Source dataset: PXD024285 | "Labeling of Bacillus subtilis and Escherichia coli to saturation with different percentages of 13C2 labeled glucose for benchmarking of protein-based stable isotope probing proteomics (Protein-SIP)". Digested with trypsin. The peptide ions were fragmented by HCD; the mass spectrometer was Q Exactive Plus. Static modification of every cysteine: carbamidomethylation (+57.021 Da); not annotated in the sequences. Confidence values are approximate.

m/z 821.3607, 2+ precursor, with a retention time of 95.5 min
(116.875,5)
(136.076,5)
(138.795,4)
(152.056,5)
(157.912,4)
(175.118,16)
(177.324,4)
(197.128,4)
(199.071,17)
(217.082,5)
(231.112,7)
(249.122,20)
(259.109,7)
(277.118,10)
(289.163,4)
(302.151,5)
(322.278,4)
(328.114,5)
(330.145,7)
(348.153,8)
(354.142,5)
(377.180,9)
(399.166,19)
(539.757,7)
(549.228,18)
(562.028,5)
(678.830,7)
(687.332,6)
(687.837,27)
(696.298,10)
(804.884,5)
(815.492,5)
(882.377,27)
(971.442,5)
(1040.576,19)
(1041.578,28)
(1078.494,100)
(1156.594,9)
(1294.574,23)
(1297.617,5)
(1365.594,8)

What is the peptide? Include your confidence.
EFASEPVWFGDSDR [99%]

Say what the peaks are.
y1 at 175.12 | int. PV at 197.13 | int. SE-H2O at 199.07 | int. SE at 217.08 | a2 at 249.12 | b2-H2O at 259.11 | b2 at 277.12 | b3-H2O at 330.15 | b3 at 348.15 | y3 at 377.18 | y9++ at 539.76 | y5 at 549.23 | y6 at 696.30 | y7 at 882.38 | y9 at 1078.49 | y11 at 1294.57 | y12 at 1365.59